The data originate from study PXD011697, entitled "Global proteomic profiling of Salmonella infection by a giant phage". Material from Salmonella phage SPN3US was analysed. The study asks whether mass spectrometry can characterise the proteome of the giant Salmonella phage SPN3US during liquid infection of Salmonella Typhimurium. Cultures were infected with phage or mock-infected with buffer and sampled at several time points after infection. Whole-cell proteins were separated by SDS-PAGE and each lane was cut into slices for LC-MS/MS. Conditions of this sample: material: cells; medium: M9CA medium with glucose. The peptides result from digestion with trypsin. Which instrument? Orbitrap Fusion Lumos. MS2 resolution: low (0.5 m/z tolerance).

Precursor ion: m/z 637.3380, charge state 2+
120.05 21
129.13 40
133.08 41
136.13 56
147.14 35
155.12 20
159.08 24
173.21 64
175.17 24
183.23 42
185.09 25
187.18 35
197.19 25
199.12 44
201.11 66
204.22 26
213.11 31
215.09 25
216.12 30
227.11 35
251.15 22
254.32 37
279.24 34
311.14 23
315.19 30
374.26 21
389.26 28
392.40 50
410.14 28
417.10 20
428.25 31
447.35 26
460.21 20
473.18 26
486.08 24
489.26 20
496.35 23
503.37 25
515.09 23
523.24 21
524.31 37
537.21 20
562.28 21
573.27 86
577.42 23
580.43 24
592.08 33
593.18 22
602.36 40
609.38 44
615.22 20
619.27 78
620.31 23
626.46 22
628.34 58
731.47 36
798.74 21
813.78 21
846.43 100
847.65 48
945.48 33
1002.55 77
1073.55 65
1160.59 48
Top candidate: ISAGVDELDNLK (0.99)
PTMs: none
Matched intensity: 36%
Bond coverage: 10 of 11
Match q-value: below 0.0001
Protein match: Uncharacterized protein (SPN3US_0228, G5DEX1)
Location: 40-51
Protein's organism: Salmonella phage
Observed mass: 1272.661 Da
Peak labels: 129.13: y1-H2O+ | 147.14: y1+ | 173.21: a2+ | 201.11: b2+ | 311.14: b4-H2O+ | 374.26: y3+ | 428.25: b5+ | 473.18: y8++ | 489.26: y4+ | 537.21: y10++ | 602.36: y5+ | 628.34: p-H2O++ | 731.47: y6+ | 846.43: y7+ | 945.48: y8+ | 1002.55: y9+ | 1073.55: y10+ | 1160.59: y11+